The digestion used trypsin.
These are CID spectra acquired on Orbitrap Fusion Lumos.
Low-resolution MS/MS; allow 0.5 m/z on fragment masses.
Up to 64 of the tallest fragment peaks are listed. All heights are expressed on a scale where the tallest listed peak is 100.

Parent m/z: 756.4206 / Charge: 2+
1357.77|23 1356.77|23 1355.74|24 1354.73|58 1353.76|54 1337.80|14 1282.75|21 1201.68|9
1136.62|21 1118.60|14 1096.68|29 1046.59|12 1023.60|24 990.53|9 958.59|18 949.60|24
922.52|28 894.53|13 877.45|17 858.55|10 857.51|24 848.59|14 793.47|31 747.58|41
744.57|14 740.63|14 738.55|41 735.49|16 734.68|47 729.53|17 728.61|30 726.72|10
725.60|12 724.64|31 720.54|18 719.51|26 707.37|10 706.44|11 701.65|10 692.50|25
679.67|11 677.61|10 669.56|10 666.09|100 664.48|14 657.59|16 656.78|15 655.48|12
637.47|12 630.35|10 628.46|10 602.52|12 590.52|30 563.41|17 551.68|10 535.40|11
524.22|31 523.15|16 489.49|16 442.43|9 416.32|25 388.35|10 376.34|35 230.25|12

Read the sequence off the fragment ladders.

The neutral mass calculated from the precursor m/z 756.4206 and charge 2+ is 1510.827 Da.

Reading the y ions from the C-terminus, with water plus a proton (19.018) as the start:
y1 376.34: +357.32 = K(+229.16)
y2 489.49: +113.15 = L/I
y3 590.52: +101.03 = T
y4 719.51: +128.99 = E
y5 848.59: +129.08 = E
y6 949.60: +101.01 = T
y7 1096.68: +147.08 = F
From the last y ion to the intact peptide (MH+): 415.15 = a gap that fits W, or A + D, or E + G, or S + V, after taking off the terminal +229.16 (order open)

Start at 1.007 (a proton) and follow the b series from the N-terminus:
b(n) 416.32: +415.31 = a gap that fits W, or A + D, or E + G, or S + V, after taking off the terminal +229.16 (order open)
b(n) 563.41: +147.09 = F
b(n) 664.48: +101.07 = T
b(n) 793.47: +128.99 = E
b(n) 922.52: +129.05 = E
b(n) 1023.60: +101.08 = T
b(n) 1136.62: +113.02 = L/I
Difference between MH+ less water and the last b ion: 357.20 = K(+229.16)

Combined: <gap 415.31>FTEETLK[+229.1629]. These steps give only the mass of each gap. Any L could be I.

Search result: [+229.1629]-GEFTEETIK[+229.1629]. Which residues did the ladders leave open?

[+229.1629]-GE weighs 415.227, for the gap of 415.31.
Whole peptide: calculated 1510.828 Da, measured 1510.827.

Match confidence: 0.99
Matched peaks: 376.34 (y1+), 388.35 (a2+), 416.32 (b2+), 489.49 (y2+), 535.40 (a3+), 563.41 (b3+), 590.52 (y3+), 664.48 (b4+), 719.51 (y4+), 747.58 (prec-H2O++), 793.47 (b5+), 848.59 (y5+), 894.53 (a6+), 922.52 (b6+), 949.60 (y6+), 1023.60 (b7+), 1096.68 (y7+), 1118.60 (b8-H2O+), 1136.62 (b8+)